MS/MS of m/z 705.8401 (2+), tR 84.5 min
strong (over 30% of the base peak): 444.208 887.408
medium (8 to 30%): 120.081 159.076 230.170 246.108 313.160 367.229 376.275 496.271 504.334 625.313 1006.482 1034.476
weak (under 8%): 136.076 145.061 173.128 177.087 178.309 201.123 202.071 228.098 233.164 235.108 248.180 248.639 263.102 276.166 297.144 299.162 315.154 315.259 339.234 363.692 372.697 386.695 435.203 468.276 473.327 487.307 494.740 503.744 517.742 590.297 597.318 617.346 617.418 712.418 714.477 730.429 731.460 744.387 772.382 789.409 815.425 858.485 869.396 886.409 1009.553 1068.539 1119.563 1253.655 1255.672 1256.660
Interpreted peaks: {"y2": 177.087, "b1": 367.229, "b2": 496.271, "b3": 625.313, "b4": 772.382, "b5": 887.408, "b5^2+": 444.208, "b6": 1034.476, "b6^2+": 517.742, "y2-H2O": 159.076, "y3-H2O": 246.108, "b5-H2O": 869.396, "b5-H2O^2+": 435.203, "a1": 339.234, "a2": 468.276, "a3": 597.318, "a4": 744.387, "a6": 1006.482, "internal SG": 145.061, "internal IS-CO": 173.128, "internal IS": 201.123, "internal FD-CO": 235.108, "internal FD": 263.102, "F immonium": 120.081, "cleaved tag": 230.170}
Candidate sequences:
1. (tmt)-HEEFDFISGT: 99%
PTMs: a TMT 6/10/11-plex tag on the N-terminus
Theoretical neutral mass: 1409.6666 Da
Backbone bonds with an ion: 7 of 9
Termini: one end was not made by the enzyme

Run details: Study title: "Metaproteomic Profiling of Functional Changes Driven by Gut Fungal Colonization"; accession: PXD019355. The sample comes from Mus musculus. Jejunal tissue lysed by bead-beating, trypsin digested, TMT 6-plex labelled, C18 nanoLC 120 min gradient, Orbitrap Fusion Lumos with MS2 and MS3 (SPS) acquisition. The sample: material: jejunal tissue. The proteins underwent trypsin digestion. These are HCD spectra acquired on Orbitrap Fusion Lumos.